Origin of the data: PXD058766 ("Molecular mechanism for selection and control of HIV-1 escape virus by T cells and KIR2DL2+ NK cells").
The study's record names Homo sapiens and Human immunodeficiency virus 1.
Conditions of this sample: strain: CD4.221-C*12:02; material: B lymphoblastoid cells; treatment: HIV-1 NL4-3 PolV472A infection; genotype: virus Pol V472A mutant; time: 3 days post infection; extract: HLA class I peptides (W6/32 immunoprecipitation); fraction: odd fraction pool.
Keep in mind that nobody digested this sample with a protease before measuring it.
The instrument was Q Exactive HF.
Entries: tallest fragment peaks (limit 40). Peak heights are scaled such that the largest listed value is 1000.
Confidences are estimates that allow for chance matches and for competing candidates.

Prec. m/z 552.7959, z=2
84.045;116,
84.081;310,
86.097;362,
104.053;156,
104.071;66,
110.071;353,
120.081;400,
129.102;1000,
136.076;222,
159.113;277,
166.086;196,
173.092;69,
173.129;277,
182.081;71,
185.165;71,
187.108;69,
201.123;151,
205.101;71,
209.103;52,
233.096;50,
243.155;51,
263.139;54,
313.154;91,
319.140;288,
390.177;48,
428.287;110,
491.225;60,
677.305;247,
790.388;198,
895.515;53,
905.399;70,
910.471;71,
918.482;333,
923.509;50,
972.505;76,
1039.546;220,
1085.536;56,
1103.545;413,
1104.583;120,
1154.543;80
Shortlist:
1. SVKIWTAHY (99%)
Chemical formula: C53H77N13O13; Backbone bonds with an ion: 7 of 8; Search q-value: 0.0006; Protein's organism: Homo sapiens; Measured neutral mass: 1103.577 Da; Order not shown by the fragments: S1-V2
Explained peaks:
y1	182.081
y2	319.140
y3	390.177
y4	491.225
y5	677.305
y6	790.388
y7	918.482
b2	187.108
b4	428.287
b8	923.509
a2	159.113
a8	895.515
precursor	1104.583
imm(K-NH3)	84.081
imm(L/I)	86.097
imm(H)	110.071
imm(Y)	136.076